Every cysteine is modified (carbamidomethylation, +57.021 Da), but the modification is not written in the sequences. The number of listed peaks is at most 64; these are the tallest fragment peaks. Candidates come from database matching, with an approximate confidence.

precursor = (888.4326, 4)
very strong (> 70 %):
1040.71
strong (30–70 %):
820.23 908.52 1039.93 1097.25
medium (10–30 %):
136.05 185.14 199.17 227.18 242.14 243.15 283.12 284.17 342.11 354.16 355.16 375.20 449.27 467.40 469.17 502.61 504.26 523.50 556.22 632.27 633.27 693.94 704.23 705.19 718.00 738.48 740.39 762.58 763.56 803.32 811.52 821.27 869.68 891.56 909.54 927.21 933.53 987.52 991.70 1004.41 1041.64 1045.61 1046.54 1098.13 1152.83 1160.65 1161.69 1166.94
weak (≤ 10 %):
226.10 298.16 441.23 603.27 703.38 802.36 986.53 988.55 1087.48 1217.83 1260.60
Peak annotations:
375.20	y3 +LSR
504.26	y4 +E
603.27	y5 +V
740.39	y6 +H
811.52	y7 +A
908.52	y8 +P
1045.61	y9 +H
523.50	y9++
1160.65	y10 +D
762.58	y13++ +TYV
869.68	y15++ +VD
927.21	y16++ +D
991.70	y17++ +E
1039.93	y18++ +P
693.94	y18+++
1097.25	y19++ +N
1217.83	y21++ +LQ
820.23	b8
933.53	b9 +I
1004.41	b10 +A
283.12	b3-H2O
354.16	b4-H2O
469.17	b5-H2O
632.27	b6-H2O
704.23	b7-NH3
802.36	b8-H2O
803.32	b8-NH3
986.53	b10-H2O
987.52	b10-NH3
136.05	immonium Y
821.27	b8 M+1
909.54	y8 M+1
988.55	b10-NH3 M+1
1046.54	y9 M+1
Potential peptides:
* EGNADYAVIALLQNPEDVDTYVDHPAHVELSR: 0.99
Modifications: none; Chemical formula: C155H236N42O54; Error: +0.0 ppm; Explained intensity: 57%; Bond coverage: 18 of 31; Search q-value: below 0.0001; From protein: Stress responsive A/B barrel domain protein (MSMEI_1964, I7FA61); Protein positions: 49-80; Organism: Mycolicibacterium smegmatis; Precursor neutral mass: 3549.701 Da; Order not fixed by the main ion series: E1-V8, L12-Q13, V18-D19, T20-V22, L30-R32

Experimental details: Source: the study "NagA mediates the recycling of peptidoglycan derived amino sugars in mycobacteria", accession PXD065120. Material from Mycolicibacterium smegmatis was analysed. The enzyme used for digestion was trypsin. What were the spectra measured on? Orbitrap Fusion. MS2 resolution: low (0.5 m/z tolerance).